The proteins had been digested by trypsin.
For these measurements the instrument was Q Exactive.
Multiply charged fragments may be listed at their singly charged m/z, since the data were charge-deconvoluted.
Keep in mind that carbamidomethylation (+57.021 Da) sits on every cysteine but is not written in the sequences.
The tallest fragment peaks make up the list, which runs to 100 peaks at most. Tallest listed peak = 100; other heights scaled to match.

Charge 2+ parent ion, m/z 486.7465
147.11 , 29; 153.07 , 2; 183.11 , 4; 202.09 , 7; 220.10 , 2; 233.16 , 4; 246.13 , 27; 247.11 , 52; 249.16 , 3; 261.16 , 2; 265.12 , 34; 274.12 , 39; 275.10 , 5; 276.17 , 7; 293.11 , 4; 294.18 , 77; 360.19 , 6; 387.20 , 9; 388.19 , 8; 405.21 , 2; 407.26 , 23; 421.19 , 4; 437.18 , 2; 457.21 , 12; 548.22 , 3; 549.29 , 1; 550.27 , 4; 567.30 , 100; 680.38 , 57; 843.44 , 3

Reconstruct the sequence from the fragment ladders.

The neutral mass of the precursor (m/z 486.7465, 2+) is 971.478 Da.

The y ladder begins at 19.018 (water plus a proton) and is read from the C-terminus:
y1 147.11: +128.09 = K
y2 294.18: +147.07 = F
y3 407.26: +113.08 = L/I
y4 567.30: +160.04 = C(+57.02)
y5 680.38: +113.08 = L/I
y6 843.44: +163.06 = Y
Difference between MH+ and the last y ion: 129.05 = E

The peptide matched here is EYICIFK; its mass is calculated as 971.479 Da. The masses do not tell L from I, so that choice is not read from the ladders.

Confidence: 99%
Matched peaks: {"y1": 147.11, "y2": 294.18, "y3": 407.26, "y4": 567.30, "y5": 680.38, "y6": 843.44, "b2": 293.11, "y2-18": 276.17, "y4-18": 549.29, "y4-17": 550.27, "b2-18": 275.10, "b3-18": 388.19, "b4-18": 548.22, "a2": 265.12, "int. IF-28": 233.16, "int. IC-28": 246.13, "int. IF": 261.16, "int. IC": 274.12, "int. ICI": 387.20, "int. CIF": 421.19, "int. YIC": 437.18}